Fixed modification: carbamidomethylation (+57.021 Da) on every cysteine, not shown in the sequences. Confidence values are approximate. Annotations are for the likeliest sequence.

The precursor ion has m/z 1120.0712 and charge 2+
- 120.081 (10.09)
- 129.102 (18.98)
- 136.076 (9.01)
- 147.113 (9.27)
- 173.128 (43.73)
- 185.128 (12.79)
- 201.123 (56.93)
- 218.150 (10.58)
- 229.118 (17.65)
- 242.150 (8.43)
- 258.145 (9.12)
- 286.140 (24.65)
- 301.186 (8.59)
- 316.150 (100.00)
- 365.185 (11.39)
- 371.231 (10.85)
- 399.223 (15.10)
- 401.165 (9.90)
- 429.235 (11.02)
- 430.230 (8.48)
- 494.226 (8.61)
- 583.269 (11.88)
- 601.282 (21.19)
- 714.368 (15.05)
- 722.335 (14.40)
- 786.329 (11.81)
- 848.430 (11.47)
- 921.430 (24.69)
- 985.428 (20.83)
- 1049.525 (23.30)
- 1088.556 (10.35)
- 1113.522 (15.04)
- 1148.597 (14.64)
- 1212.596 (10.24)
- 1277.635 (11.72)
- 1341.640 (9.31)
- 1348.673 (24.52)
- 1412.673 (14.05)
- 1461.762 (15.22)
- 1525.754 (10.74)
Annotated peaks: 147.11 = y1 +K, 218.15 = y2 +A, 365.19 = y3 +M(ox), 494.23 = y4 +E, 786.33 = y6 +YE, 985.43 = y8 +AQ, 1113.52 = y9 +K, 1212.60 = y10 +V, 1341.64 = y11 +E, 1412.67 = y12 +A, 1525.75 = y13 +I, 848.43 = y15^2+ +GI, 201.12 = b2 +SL, 316.15 = b3 +D, 429.24 = b4 +L, 601.28 = b6 +DG, 714.37 = b7 +I, 129.10 = y1-H2O, 301.19 = y3-CH4SO, 430.23 = y4-CH4SO, 722.34 = y6-CH4SO, 921.43 = y8-CH4SO, 1049.53 = y9-CH4SO, 1148.60 = y10-CH4SO, 1277.64 = y11-CH4SO, 1348.67 = y12-CH4SO, 1461.76 = y13-CH4SO, 583.27 = b6-H2O, 173.13 = a2, 185.13 = int. IA, 229.12 = int. LD, 286.14 = int. LDG, 399.22 = int. LDGI, 401.17 = int. DLDG, 136.08 = immonium Y
Suggested sequence: SLDLDGIIAEVKAQYEEM(ox)AK, probability 99%
Calculated mass: 2238.1090 Da
Error: +8.4 ppm
Share of listed intensity explained: 93%
Backbone bonds with an ion: 16 of 19
From protein: Keratin, type II cytoskeletal 7 (KRT7, P08729)
Position in protein: 254-273
Stretches of unproven order: S1-L2, A13-Q14, Y15-E16

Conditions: The specimen is from Homo sapiens. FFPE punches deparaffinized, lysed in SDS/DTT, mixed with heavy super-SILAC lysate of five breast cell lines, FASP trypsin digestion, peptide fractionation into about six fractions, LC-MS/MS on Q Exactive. The sample: material: breast tumour tissue (FFPE) spiked with super-SILAC mix. Digested with trypsin. Precursor fragmentation: HCD.